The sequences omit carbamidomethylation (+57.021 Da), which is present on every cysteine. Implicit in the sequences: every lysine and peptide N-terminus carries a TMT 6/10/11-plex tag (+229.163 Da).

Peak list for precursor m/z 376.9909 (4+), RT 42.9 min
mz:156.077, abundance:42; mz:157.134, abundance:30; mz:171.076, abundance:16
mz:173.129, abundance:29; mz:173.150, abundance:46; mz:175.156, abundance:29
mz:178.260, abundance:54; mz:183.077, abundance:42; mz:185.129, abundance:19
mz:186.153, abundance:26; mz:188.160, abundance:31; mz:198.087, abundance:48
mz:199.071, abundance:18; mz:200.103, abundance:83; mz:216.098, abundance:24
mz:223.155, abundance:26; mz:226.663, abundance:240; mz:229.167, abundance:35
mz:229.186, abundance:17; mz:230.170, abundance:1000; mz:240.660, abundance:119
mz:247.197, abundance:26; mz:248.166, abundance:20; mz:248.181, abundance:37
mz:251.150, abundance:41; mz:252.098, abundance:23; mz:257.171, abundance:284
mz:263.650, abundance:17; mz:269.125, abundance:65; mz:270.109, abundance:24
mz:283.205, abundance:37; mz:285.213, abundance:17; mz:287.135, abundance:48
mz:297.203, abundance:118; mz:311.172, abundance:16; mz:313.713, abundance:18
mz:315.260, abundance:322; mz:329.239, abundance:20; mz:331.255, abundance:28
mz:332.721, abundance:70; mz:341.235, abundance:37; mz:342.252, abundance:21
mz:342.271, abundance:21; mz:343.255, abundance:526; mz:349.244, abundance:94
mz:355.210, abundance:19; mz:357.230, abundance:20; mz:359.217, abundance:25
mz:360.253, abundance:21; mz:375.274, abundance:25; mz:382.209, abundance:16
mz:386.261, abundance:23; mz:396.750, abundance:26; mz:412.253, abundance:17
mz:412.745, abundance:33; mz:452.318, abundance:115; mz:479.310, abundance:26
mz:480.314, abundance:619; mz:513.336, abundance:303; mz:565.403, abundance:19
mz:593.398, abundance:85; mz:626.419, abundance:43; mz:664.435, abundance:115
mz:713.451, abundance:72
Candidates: {"IHLAQSLHK": "99%"}
PTMs: only the fixed ones; Monoisotopic mass: 1503.9291 Da; Error: +3.6 ppm; Share of listed intensity explained: 78%; Protein: Exportin-2 (Cse1l, G3HES3); Residues: 926-934; Species: Cricetulus griseus; Observed mass: 1503.934 Da; Residues the ladder does not order: H8-K9
Peak labels: y2+ = 513.336, y2++ = 257.171, y3+ = 626.419, y3++ = 313.713, y4+ = 713.451, y4++ = 357.230, b1+ = 343.255, b2+ = 480.314, b2++ = 240.660, b3+ = 593.398, b3++ = 297.203, b4+ = 664.435, b4++ = 332.721, b5++ = 396.750, y5-H2O++ = 412.253, y5-NH3++ = 412.745, a1+ = 315.260, a2+ = 452.318, a3+ = 565.403, int LA-CO = 157.134, int LA = 185.129, int QS-H2O = 198.087, int AQ = 200.103, int QS = 216.098, int HL-CO = 223.155, int HL = 251.150, int AQS-H2O = 269.125, int AQS = 287.135, whole tag = 230.170

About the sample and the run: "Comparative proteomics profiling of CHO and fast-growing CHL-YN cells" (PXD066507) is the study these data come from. Sample organism: Cricetulus griseus. Experimental condition: tmt channels: CHO-K1-IgG cells, CHL-YN-IgG cells, lung tissue (triplicates); fraction: 24. The digesting enzyme was trypsin. For these measurements the instrument was Orbitrap Fusion Lumos and fragmentation was done by HCD.